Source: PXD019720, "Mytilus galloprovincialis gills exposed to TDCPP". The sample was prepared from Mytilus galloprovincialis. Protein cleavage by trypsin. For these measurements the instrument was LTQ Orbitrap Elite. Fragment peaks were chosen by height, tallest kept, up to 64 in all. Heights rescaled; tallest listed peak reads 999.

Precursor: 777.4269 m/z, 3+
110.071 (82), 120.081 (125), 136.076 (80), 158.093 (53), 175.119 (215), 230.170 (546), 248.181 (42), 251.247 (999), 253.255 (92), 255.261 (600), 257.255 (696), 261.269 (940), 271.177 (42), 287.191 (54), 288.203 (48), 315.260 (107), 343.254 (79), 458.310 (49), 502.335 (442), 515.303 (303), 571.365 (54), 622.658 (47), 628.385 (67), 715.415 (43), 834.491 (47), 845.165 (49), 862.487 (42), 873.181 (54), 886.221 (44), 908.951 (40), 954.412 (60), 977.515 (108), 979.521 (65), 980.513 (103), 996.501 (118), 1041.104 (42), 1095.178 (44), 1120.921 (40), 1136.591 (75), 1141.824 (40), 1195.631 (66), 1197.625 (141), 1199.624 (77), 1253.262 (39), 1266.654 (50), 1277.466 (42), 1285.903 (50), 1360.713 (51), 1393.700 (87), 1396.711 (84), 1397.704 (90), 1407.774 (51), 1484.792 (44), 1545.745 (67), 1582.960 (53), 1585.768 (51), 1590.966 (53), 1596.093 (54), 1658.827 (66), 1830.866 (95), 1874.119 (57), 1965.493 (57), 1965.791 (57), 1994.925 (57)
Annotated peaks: [(175.12, "y1"), (288.20, "y2"), (502.34, "y4"), (996.50, "y8"), (343.25, "b1"), (515.30, "b3"), (628.39, "b4"), (715.42, "b5"), (862.49, "b6"), (977.52, "b7"), (158.09, "y1-NH3"), (271.18, "y2-NH3"), (315.26, "a1"), (834.49, "a6"), (120.08, "Imm-F"), (136.08, "Imm-Y"), (230.17, "tag ion")]
Best hit: [TMT6plex]-IGDISFDK[TMT6plex]SEYDLTIR 0.99
PTMs: a TMT 6/10/11-plex tag on the N-terminus and a TMT 6/10/11-plex tag on K8; Precursor error: +0.7 ppm; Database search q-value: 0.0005; Protein match: Protocadherin Fat 4 (MGAL_10B040811, A0A8B6CNR6); Protein positions: 2484-2499; Protein's organism: Mytilus galloprovincialis; Stretches of unproven order: G2-D3, S9-D12, L13-T14